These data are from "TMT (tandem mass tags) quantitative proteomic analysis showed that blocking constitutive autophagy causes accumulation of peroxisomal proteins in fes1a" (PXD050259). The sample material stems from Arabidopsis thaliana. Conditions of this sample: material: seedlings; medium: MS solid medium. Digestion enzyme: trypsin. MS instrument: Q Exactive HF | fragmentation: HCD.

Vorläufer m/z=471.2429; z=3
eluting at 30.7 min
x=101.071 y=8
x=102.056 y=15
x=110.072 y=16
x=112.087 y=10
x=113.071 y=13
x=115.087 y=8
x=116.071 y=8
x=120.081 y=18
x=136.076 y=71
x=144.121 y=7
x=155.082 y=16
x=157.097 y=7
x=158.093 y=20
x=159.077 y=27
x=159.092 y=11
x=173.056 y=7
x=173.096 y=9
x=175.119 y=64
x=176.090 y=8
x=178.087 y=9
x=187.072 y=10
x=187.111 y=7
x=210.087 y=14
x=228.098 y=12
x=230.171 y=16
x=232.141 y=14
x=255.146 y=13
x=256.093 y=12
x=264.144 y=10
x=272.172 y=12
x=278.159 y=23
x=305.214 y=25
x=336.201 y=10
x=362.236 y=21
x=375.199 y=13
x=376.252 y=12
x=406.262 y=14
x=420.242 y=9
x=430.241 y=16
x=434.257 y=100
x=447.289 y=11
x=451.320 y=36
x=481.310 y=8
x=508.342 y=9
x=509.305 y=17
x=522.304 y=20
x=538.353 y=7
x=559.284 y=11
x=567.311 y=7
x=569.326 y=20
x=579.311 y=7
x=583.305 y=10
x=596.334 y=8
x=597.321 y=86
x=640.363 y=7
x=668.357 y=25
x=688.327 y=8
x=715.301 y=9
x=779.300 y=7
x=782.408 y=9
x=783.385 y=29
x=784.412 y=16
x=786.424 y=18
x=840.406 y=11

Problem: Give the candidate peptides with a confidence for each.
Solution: [TMTpro]-GFSQEEASPR - very strong

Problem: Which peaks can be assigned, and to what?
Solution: [(101.071, "imm(Q)"), (102.056, "imm(E)"), (112.087, "imm(R-NH3)"), (120.081, "imm(F)"), (158.093, "y1-NH3"), (175.119, "y1"), (255.146, "y2-NH3"), (272.172, "y2"), (305.214, "intact tag"), (362.236, "b1"), (430.241, "y4"), (481.310, "a2"), (509.305, "b2"), (559.284, "y5"), (596.334, "b3"), (688.327, "y6")]

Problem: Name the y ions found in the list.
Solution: y1, y2, y4, y5 and y6.

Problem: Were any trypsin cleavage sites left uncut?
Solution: No.